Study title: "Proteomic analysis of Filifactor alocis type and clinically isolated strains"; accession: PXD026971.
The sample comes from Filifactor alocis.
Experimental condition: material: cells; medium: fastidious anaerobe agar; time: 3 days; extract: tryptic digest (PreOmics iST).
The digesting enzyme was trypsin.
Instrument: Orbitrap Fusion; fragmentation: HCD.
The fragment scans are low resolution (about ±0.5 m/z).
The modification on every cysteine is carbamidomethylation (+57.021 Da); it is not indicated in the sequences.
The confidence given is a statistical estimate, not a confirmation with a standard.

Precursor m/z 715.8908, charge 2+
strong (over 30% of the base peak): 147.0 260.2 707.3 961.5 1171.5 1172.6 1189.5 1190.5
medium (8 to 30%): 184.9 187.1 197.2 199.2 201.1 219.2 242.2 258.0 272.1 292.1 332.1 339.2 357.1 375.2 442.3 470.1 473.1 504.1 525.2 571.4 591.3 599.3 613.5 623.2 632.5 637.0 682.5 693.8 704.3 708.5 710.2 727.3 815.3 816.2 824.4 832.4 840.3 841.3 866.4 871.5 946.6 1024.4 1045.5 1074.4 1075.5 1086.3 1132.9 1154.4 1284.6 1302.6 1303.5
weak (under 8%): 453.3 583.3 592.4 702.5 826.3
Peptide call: KIDLEQLSEDLK (very strong, 99%)
PTMs: none; Share of listed intensity explained: 71%; Species: Filifactor alocis; Order taken from the database: none
Peak annotations:
- y(1), 147.0
- b(2), 242.2
- y(2), 260.2
- b(3)-H2O, 339.2
- b(3), 357.1
- y(3), 375.2
- a(4), 442.3
- b(4)-NH3, 453.3
- b(4), 470.1
- y(4), 504.1
- a(5), 571.4
- y(5), 591.3
- y(5) 13C, 592.4
- b(5), 599.3
- y(6), 704.3
- parent-H2O^2, 707.3
- b(6)-NH3, 710.2
- b(6), 727.3
- y(7)-NH3, 815.3
- y(7)-NH3 13C, 816.2
- y(7), 832.4
- b(7), 840.3
- y(8), 961.5
- y(9), 1074.4
- y(9) 13C, 1075.5
- b(10)-NH3, 1154.4
- b(10), 1171.5
- b(10) 13C, 1172.6
- y(10), 1189.5
- y(10) 13C, 1190.5
- b(11), 1284.6
- y(11), 1302.6
- y(11) 13C, 1303.5